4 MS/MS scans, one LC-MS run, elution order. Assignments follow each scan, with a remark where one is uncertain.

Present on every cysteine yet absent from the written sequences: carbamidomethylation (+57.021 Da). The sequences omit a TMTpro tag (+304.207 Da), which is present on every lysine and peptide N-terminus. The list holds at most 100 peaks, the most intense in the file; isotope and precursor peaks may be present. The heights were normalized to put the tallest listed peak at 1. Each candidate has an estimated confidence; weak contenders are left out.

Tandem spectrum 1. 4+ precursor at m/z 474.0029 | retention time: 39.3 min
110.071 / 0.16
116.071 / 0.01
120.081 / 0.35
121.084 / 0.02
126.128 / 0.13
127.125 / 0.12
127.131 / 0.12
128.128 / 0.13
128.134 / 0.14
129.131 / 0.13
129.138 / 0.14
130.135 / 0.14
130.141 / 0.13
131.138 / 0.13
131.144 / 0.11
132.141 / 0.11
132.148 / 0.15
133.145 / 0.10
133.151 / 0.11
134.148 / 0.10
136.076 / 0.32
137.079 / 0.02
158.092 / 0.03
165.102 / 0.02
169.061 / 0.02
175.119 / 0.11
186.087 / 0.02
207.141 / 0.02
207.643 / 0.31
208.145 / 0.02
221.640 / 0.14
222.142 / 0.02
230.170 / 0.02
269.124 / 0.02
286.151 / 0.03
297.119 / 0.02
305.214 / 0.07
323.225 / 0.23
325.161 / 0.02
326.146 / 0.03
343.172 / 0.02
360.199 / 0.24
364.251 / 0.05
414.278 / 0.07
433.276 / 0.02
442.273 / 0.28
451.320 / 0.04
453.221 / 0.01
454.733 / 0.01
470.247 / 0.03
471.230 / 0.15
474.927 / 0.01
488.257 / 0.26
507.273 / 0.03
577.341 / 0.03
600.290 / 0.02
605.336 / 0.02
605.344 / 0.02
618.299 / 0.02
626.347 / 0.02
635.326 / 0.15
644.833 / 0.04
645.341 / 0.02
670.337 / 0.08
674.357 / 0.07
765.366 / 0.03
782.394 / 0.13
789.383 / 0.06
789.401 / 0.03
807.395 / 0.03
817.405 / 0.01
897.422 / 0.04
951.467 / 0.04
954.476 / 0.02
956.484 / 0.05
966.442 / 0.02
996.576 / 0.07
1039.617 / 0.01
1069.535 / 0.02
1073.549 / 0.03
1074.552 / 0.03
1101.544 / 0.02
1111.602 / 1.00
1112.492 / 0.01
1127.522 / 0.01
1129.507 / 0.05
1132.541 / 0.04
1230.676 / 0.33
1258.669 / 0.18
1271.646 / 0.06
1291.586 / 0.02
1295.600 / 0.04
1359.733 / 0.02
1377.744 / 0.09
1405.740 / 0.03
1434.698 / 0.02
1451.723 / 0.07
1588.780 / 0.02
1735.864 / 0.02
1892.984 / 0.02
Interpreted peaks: y1 = 175.119, b1 = 442.273, b1 2+ = 221.640, b9 = 1451.723, y1-NH3 = 158.092, b6-NH3 = 1074.552, b9-NH3 = 1434.698, a1 = 414.278, precursor = 1892.984, H immonium = 110.071, Y immonium = 136.076, whole tag = 305.214, reporter = 126.128, reporter = 127.125, reporter = 127.131, reporter = 128.128, reporter = 128.134, reporter = 129.131, reporter = 129.138, reporter = 130.135, reporter = 130.141, reporter = 131.138, reporter = 131.144, reporter = 132.141, reporter = 132.148, reporter = 133.145, reporter = 133.151, reporter = 134.148, Y immonium isotope = 137.079, b1 2+ isotope = 222.142
Best candidate: HRCVAYQMTPLGR, probability 45%

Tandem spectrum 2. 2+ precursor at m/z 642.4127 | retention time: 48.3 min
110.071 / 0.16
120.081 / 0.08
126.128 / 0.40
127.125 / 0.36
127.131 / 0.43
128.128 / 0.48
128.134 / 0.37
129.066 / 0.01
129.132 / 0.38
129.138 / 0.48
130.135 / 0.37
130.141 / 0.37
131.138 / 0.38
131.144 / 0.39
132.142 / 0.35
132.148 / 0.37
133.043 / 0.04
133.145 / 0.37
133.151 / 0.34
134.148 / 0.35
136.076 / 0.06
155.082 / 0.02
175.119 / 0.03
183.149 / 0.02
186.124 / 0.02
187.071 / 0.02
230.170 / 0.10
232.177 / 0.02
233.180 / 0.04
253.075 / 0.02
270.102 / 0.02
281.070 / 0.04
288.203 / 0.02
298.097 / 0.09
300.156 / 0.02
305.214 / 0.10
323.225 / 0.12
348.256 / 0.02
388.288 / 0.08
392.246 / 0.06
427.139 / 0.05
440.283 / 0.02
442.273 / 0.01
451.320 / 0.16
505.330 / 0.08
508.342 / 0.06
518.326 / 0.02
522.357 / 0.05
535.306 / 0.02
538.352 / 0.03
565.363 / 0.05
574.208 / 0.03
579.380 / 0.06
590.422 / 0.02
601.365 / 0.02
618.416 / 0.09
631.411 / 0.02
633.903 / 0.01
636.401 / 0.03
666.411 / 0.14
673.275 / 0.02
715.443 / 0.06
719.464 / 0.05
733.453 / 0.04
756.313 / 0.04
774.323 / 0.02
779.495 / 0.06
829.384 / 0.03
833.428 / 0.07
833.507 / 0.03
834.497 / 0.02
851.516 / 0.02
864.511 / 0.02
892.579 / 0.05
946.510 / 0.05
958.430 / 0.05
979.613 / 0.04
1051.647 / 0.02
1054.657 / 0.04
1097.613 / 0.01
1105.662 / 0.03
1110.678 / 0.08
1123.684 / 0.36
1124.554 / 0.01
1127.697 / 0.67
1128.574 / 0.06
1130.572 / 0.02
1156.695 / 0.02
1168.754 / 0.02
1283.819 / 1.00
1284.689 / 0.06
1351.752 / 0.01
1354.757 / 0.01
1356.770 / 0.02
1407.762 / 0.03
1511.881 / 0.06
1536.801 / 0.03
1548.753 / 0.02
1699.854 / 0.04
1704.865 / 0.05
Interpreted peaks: y1 = 451.320, y2 = 538.352, y4 = 666.411, y5 = 779.495, y6 = 892.579, b1 = 392.246, b2 = 505.330, b3 = 618.416, b6 = 833.507, a3 = 590.422, precursor-NH3 2+ = 633.903, precursor = 1283.819, whole tag = 305.214, reporter = 126.128, reporter = 127.125, reporter = 127.131, reporter = 128.128, reporter = 128.134, reporter = 129.132, reporter = 129.138, reporter = 130.135, reporter = 130.141, reporter = 131.138, reporter = 131.144, reporter = 132.142, reporter = 132.148, reporter = 133.145, reporter = 133.151, reporter = 134.148
Best candidate: SLLAGSK, probability 40%

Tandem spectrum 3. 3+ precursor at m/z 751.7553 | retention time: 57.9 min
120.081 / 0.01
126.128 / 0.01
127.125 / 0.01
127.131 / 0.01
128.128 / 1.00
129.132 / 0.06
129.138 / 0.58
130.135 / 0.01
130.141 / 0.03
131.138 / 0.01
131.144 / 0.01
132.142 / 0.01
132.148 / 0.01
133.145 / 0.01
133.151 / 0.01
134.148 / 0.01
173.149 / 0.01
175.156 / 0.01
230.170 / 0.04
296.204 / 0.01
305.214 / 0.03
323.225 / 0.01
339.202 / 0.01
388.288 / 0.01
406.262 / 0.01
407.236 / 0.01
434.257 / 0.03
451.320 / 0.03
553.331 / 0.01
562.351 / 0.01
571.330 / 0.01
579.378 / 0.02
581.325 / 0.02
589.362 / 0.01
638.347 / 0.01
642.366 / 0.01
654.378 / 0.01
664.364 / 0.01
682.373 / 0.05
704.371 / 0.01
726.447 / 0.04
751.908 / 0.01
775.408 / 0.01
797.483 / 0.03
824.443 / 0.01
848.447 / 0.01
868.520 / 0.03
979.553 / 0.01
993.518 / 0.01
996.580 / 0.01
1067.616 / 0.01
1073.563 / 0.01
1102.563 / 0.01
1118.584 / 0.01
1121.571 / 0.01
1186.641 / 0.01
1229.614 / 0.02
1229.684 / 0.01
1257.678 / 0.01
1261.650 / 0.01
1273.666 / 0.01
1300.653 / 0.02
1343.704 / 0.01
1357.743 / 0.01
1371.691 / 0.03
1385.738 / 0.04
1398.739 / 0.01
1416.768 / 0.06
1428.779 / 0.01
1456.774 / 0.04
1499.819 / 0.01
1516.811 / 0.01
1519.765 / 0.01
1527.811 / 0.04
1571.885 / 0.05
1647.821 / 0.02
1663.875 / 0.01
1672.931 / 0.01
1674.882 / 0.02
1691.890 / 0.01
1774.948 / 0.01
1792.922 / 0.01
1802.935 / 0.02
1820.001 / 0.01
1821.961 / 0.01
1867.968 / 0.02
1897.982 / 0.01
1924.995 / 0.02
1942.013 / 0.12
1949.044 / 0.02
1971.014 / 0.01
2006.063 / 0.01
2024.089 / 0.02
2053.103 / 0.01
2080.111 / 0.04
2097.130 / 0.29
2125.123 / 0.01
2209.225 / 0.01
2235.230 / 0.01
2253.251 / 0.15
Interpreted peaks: y1 = 451.320, y2 = 579.378, y3 = 726.447, y4 2+ = 407.236, y9 = 1385.738, b8 = 1343.704, b10 = 1527.811, b11 = 1674.882, b12 = 1802.935, y2-NH3 = 562.351, a2 = 571.330, a10 = 1499.819, a12 = 1774.948, precursor = 2253.251, F immonium = 120.081, whole tag = 305.214, reporter = 126.128, reporter = 127.125, reporter = 127.131, reporter = 128.128, reporter = 129.132, reporter = 129.138, reporter = 130.135, reporter = 130.141, reporter = 131.138, reporter = 131.144, reporter = 132.142, reporter = 132.148, reporter = 133.145, reporter = 133.151, reporter = 134.148
Best candidate: M(ox)FLRRMSTPSFQK, probability 20%; or MFLRRM(ox)STPSFQK, probability 20%

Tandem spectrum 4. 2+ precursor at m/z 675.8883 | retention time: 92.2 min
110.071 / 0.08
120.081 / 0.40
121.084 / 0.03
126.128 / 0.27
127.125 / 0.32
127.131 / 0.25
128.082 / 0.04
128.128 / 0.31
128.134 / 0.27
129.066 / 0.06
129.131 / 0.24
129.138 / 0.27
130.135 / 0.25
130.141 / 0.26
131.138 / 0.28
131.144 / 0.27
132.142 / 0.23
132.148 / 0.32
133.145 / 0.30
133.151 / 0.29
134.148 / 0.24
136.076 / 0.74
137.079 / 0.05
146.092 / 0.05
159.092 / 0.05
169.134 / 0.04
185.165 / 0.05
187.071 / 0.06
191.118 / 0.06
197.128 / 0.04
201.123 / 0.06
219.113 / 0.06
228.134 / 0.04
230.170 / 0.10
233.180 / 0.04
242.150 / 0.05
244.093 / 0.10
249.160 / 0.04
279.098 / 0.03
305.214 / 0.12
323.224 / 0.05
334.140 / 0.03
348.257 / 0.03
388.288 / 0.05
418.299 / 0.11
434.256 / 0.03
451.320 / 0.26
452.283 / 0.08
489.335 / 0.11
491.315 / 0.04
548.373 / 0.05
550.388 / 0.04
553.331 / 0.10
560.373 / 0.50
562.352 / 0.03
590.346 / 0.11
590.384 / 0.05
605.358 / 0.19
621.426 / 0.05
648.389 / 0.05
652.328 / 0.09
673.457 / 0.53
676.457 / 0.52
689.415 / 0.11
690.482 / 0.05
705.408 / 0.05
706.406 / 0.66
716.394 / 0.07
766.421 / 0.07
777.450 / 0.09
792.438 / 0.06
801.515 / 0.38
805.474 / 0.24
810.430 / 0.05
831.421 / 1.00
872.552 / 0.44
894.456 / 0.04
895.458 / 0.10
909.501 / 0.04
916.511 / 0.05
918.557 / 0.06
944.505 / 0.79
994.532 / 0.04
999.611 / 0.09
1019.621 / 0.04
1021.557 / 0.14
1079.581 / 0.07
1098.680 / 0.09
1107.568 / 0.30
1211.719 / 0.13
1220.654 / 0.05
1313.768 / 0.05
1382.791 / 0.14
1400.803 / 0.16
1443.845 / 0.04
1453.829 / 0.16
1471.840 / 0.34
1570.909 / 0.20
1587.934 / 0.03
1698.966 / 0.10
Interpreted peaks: nothing assigned
Best candidate: no peptide assigned

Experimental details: The sample was taken from Rattus norvegicus. Conditions of this sample: material: hippocampus; time: young adult (8 weeks old at start); tmt mix: ethanol gavage and water gavage rats; fraction: 16. Proteins were cut into peptides with trypsin. Acquired on Q Exactive HF.